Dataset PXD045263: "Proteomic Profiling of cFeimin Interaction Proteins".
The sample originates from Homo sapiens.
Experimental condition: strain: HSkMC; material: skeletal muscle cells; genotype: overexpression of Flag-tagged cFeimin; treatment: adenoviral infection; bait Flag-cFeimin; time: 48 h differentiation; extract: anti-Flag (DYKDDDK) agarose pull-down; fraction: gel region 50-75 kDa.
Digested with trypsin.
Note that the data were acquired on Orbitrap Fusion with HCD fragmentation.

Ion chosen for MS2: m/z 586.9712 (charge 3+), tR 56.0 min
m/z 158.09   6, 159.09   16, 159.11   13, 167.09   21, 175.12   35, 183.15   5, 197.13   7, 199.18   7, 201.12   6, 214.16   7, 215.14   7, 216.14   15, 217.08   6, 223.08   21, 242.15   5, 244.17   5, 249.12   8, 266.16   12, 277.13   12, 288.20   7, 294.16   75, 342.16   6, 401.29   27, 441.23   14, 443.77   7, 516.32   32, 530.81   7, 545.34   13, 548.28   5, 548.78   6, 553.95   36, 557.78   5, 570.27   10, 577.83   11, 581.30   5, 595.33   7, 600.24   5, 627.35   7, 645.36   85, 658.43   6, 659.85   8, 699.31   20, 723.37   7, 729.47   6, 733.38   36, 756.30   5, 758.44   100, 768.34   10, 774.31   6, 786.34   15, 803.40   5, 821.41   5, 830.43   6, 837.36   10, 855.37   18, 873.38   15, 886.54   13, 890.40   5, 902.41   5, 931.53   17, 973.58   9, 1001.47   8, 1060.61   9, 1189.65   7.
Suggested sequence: VH[Carbamidomethyl]FEESSKLEDLLR (prob. 70%); else [Carbamidomethyl]-VHFEESSKLEDLLR (prob. 20%)
Positional isomers that this scan does not fully resolve.
Organism: Homo sapiens
Observed mass: 1757.892 Da
Matched peaks (best match):
y1-NH3	158.09
y1	175.12
internal-SK	216.14
internal-ES	217.08
a2	266.16
y2	288.20
b2	294.16
internal-H[Carbamidomethyl]F	342.16
y3	401.29
b3	441.23
y7(2+)	443.77
y4	516.32
y9(2+)	530.81
b9-H2O(2+)	548.78
y13(3+)	553.95
b9(2+)	557.78
b4	570.27
precursor-NH3(3+)	581.30
y10(2+)	595.33
internal-H[Carbamidomethyl]FEE	600.24
y5-H2O	627.35
y5	645.36
y11(2+)	659.85
b5	699.31
y12(2+)	733.38
y6	758.44
b6-H2O	768.34
b6	786.34
y13(2+)	830.43
b7-H2O	855.37
b7	873.38
y7	886.54
y8	973.58
b8	1001.47
y9	1060.61
y10	1189.65